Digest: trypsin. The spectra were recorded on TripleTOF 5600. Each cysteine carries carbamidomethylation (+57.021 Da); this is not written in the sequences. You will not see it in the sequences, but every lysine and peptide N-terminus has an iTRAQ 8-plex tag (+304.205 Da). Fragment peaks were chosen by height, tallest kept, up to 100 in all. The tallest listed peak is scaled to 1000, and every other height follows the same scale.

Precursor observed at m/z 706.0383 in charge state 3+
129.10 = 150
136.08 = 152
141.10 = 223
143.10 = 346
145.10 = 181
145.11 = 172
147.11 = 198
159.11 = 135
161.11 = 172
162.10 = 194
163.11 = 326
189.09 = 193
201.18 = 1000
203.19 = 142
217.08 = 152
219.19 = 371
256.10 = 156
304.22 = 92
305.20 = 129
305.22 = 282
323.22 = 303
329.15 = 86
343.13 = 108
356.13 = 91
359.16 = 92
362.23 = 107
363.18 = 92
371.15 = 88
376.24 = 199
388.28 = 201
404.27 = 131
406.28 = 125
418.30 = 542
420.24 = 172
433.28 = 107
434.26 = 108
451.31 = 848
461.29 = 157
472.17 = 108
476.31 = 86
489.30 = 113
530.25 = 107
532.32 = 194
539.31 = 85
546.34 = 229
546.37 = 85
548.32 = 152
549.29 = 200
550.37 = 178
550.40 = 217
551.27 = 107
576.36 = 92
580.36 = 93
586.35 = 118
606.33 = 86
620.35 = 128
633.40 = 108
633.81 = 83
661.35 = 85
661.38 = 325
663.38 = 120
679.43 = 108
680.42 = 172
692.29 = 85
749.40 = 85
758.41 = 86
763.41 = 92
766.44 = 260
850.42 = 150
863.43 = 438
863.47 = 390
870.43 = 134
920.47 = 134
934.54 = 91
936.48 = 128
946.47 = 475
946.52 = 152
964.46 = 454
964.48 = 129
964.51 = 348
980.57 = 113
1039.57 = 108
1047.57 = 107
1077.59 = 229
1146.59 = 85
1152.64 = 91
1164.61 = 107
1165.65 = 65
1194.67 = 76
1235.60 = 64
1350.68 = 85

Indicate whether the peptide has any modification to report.
None to report.

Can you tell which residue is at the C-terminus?
Lysine, i.e. K.

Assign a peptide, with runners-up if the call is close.
LQDSDTISGESEVK, very high

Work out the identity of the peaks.
- b1, 418.30
- y2, 550.40
- a3, 633.40
- b3, 661.38
- y3, 679.43
- b5, 863.43
- b6-H2O, 946.47
- b6, 964.48
- y7, 1039.57
- b7, 1077.59
- b8-H2O, 1146.59
- y8, 1152.64
- b8, 1164.61
- b10, 1350.68

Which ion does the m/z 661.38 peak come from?
The peak at m/z 661.38 comes from b3, that is, the first 3 residues (LQD), charge 1+.

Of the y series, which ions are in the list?
y2, y3, y7 and y8.

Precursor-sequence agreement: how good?
The m/z should be 706.0458 in theory, so the error is -10.7 ppm.

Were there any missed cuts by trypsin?
None present.